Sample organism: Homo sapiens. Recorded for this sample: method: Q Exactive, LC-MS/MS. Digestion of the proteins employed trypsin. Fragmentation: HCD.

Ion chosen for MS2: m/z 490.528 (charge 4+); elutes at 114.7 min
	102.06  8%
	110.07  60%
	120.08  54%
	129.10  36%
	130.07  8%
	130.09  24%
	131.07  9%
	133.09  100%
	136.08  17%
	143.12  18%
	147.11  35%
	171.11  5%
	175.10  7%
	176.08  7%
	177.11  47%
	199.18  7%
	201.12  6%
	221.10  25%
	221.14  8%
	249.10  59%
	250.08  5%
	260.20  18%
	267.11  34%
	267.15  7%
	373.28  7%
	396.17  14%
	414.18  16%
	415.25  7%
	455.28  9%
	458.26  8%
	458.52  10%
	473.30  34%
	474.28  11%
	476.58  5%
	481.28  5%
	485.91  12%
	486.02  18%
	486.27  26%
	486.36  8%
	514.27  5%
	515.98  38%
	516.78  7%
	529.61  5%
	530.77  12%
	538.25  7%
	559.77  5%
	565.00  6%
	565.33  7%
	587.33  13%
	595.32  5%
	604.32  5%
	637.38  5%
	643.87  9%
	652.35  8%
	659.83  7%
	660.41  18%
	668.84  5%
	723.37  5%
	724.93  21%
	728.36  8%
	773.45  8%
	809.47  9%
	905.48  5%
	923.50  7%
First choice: EHFPEGSRPVLSHLLLK
Match probability: 99%
PTMs: none; Calculated mass: 1958.0738 Da; Bonds covered: 10 of 16; Protein: UDP-glucuronosyltransferase 3A1 (UGT3A1, Q6NUS8); Residues: 227-243; Measured neutral mass: 1958.083 Da
Peak identities: 110.07 immonium H, 249.10 b2-H2O, 120.08 immonium F, 515.98 y14 3+, 129.10 y1-H2O, 147.11 y1, 267.11 b2, 486.27 p-NH3 4+, 130.09 y1-NH3, 724.93 y13 2+, 486.02 p-H2O 4+, 260.20 y2, 660.41 y12 2+, 414.18 b3, 396.17 b3-H2O, 458.52 y16 4+ isotope, 773.45 y14 2+, 728.36 b13-H2O 2+, 486.36 y4, 458.26 y16 4+, 102.06 a1, 373.28 y3, 565.33 y15 3+ isotope, 659.83 b12-H2O 2+, 565.00 y15 3+, 201.12 internal LS, 559.77 b10-H2O 2+, 529.61 b14 3+, 668.84 b12 2+